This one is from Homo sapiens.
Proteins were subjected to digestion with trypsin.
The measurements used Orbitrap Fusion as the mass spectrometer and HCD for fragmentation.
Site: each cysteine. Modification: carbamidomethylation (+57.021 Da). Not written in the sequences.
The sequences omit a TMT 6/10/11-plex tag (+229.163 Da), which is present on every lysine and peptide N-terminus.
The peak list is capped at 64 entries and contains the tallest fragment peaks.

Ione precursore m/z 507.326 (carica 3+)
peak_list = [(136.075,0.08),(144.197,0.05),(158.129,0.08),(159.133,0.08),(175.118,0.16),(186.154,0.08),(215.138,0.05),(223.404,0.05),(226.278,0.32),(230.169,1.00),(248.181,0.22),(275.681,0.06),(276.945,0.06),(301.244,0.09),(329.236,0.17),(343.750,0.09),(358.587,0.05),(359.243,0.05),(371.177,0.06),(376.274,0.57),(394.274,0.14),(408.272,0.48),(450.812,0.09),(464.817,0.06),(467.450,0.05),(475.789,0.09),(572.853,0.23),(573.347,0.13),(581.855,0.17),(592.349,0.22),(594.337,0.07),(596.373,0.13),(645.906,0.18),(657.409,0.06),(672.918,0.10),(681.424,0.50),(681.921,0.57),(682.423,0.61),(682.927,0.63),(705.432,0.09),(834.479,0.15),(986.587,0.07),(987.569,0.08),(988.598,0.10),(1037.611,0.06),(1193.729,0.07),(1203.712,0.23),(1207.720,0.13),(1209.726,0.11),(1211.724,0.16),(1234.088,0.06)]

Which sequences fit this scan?
1) VKEITDK | 95%

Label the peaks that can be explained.
230.17 [whole tag]; 301.24 [a(1)+]; 329.24 [b(1)+]; 343.75 [b(2)++]; 359.24 [y(1)-NH3+]; 376.27 [y(1)+]; 408.27 [b(3)++]; 464.82 [b(4)++]; 572.85 [b(6)++]; 592.35 [y(3)+]; 596.37 [y(6)++]; 705.43 [y(4)+]; 834.48 [y(5)+]

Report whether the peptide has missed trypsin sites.
Number missed: 1, directly after K2.

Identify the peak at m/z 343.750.
At m/z 343.750: b(2)++, corresponding to the first 2 residues (VK), charge 2+.

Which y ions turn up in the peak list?
y1, y3, y4, y5 and y6.